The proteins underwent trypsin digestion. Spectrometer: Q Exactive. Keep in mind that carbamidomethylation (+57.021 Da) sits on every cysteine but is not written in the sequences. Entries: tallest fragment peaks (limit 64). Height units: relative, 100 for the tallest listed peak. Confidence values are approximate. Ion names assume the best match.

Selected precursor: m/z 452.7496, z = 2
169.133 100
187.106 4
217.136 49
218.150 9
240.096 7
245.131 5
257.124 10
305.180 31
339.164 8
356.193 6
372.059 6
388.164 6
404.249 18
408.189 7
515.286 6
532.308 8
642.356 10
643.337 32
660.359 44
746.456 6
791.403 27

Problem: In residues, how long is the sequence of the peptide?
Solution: 8 residues in total.

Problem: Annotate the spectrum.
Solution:
y3	305.180
y4	404.249
y5	532.308
y6	660.359
y7	791.403
b2	245.131
y5-NH3	515.286
y6-H2O	642.356
y6-NH3	643.337
a2	217.136
internal QQ	257.124
internal QQV	356.193
internal MQQ	388.164

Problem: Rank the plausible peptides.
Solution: LMQQVASK
ID confidence: 99%

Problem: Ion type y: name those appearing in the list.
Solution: y3, y4, y5, y6 and y7.

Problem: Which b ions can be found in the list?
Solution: b2.